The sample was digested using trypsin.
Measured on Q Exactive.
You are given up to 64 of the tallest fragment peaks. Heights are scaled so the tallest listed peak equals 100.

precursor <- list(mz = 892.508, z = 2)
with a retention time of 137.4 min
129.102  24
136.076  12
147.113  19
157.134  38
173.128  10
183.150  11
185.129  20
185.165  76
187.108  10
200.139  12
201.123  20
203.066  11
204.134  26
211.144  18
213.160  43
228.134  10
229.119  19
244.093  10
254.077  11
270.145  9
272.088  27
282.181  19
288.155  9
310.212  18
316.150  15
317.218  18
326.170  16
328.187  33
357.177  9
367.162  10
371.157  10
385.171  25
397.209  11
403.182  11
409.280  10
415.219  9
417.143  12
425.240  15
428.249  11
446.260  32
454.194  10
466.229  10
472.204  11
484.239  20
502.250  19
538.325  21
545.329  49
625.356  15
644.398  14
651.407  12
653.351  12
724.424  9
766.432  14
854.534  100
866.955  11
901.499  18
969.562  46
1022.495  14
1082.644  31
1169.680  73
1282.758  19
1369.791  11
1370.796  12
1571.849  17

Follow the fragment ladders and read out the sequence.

Charge 2+ and m/z 892.508 put the neutral mass of the precursor at 1783.001 Da.

y series (read from the C-terminus; start 19.018, water plus a proton):
y1 147.113: +128.095 = K
y2 204.134: +57.021 = G
y3 317.218: +113.084 = L/I
y4 446.260: +129.042 = E
y5 545.329: +99.069 = V
y6 644.398: +99.069 = V
y8 854.534: +210.136 = a mass that would fit L/I + P
y9 969.562: +115.028 = D
y10 1082.644: +113.082 = L/I
y11 1169.680: +87.036 = S
y12 1282.758: +113.078 = L/I
y13 1369.791: +87.033 = S
y15 1571.849: +202.058 = a mass that would fit A + M, or D + S
Delta mass, final y ion to intact peptide (MH+): 212.16 = a mass that would fit L/I + V

We read the b series from the N-terminus, starting from a proton (1.007):
b2 213.160: +212.153 = a mass that would fit L/I + V
b3 328.187: +115.027 = D
b4 415.219: +87.032 = S
b5 502.250: +87.031 = S

That gives [gap 212.153]DSSLSLD[gap 210.136]VVELGK; these steps do not settle the rest. L stands for leucine or isoleucine, which have the same mass.

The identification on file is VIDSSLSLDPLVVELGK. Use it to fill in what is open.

VI accounts for the 212.153 gap (calc. 212.152).
PL accounts for the 210.136 gap (calc. 210.137).
Total: 1782.998 Da calculated, 1783.001 Da from the precursor.

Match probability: 99%
Peak identities: 129.102 = y1-H2O, 147.113 = y1, 173.128 = SL-CO internal, 183.150 = PL-CO internal, 185.165 = a2, 187.108 = y2-NH3, 201.123 = SL internal, 203.066 = DS internal, 204.134 = y2, 211.144 = PL internal, 213.160 = b2, 229.119 = ID internal, 270.145 = SSL-H2O internal, 288.155 = SSL internal, 310.212 = PLV internal, 316.150 = IDS internal, 317.218 = y3, 326.170 = LDP internal, 328.187 = b3, 397.209 = b4-H2O, 403.182 = IDSS internal, 409.280 = PLVV internal, 415.219 = b4, 425.240 = DPLV internal, 428.249 = y4-H2O, 446.260 = y4, 484.239 = b5-H2O, 502.250 = b5, 538.325 = PLVVE internal, 545.329 = y5, 644.398 = y6, 651.407 = PLVVEL internal, 854.534 = y8, 969.562 = y9, 1082.644 = y10, 1169.680 = y11, 1282.758 = y12, 1369.791 = y13, 1370.796 = y13 M+1, 1571.849 = y15